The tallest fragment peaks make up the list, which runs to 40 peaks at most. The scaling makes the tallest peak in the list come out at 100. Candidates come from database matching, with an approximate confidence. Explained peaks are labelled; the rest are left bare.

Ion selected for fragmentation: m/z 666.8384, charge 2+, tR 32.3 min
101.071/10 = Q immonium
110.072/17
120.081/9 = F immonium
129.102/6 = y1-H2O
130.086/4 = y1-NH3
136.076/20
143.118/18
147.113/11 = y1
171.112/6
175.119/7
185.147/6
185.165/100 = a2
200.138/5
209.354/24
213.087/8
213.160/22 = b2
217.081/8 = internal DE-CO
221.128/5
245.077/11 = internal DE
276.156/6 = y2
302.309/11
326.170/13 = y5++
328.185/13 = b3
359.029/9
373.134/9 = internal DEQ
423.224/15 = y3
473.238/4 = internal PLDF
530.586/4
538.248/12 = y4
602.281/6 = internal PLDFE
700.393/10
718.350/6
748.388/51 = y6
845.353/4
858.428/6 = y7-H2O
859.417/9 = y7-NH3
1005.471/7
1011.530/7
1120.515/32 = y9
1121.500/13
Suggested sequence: LVDEQPLDFEK [0.99]
Calculated mass: 1331.6609 Da
Intensity explained: 66%
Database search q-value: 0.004

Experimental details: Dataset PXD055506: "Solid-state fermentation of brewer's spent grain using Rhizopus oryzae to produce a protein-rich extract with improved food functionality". Organisms in this study: Hordeum vulgare and Rhizopus arrhizus. Recorded for this sample: treatment: solid-state fermentation with Rhizopus oryzae; material: brewer's spent grain. The digestion used trypsin. Mass spectrometer: Q Exactive HF. Fragmentation method: HCD.